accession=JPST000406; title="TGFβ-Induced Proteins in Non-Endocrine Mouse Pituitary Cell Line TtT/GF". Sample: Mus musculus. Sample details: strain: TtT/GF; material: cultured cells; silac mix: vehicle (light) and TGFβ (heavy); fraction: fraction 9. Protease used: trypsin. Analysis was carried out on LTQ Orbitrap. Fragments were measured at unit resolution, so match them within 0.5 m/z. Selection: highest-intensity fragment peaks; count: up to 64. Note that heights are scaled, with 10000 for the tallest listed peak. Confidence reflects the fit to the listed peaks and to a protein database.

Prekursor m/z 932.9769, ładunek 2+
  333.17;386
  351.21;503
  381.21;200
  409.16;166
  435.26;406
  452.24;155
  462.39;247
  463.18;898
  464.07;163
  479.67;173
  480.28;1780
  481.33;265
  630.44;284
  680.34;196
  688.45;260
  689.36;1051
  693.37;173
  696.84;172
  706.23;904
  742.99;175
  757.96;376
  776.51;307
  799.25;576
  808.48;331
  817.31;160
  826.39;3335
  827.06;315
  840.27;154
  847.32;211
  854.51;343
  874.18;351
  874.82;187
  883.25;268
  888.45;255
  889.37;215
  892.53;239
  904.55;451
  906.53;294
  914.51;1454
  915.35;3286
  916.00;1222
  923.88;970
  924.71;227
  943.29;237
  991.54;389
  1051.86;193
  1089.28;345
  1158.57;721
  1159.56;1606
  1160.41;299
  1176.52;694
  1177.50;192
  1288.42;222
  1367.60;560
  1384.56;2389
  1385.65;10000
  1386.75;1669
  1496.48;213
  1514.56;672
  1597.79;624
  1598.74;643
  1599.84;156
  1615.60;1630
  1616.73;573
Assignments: {"333.17": "b(3)-H2O", "351.21": "b(3)", "463.18": "b(4)-NH3", "480.28": "b(4)", "481.33": "b(4) isotope", "689.36": "y(7)", "706.23": "b(6)", "757.96": "y(16)^2+", "776.51": "y(8)", "826.39": "y(17)^2+", "847.32": "y(9)", "904.55": "y(10)", "923.88": "precursor-H2O^2+", "943.29": "b(9)-H2O", "991.54": "y(11)", "1089.28": "b(11)", "1158.57": "b(12)-H2O", "1159.56": "y(13)", "1160.41": "y(13) isotope", "1176.52": "b(12)", "1177.50": "b(12) isotope", "1367.60": "y(15)-H2O", "1384.56": "b(15)-NH3", "1385.65": "y(15)", "1386.75": "y(15) isotope", "1514.56": "y(16)", "1597.79": "b(17)-H2O", "1615.60": "b(17)", "1616.73": "b(17) isotope"}
Candidate sequences:
#1 VNHEPEPASGASPGATIPK[Label:13C(6)] 0.99
PTMs: a heavy SILAC label on K19
Chemical formula: C74[13C]6H127N23O28
Error: -1.6 ppm
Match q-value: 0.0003
Source protein: Myc box-dependent-interacting protein 1 (Bin1, O08539)
Location: 313-331
Protein's organism: Mus musculus
Observed mass: 1863.939 Da
Order not fixed by the main ion series: V1-N2, P5-E6, P7-A8, P13-I17, P18-K19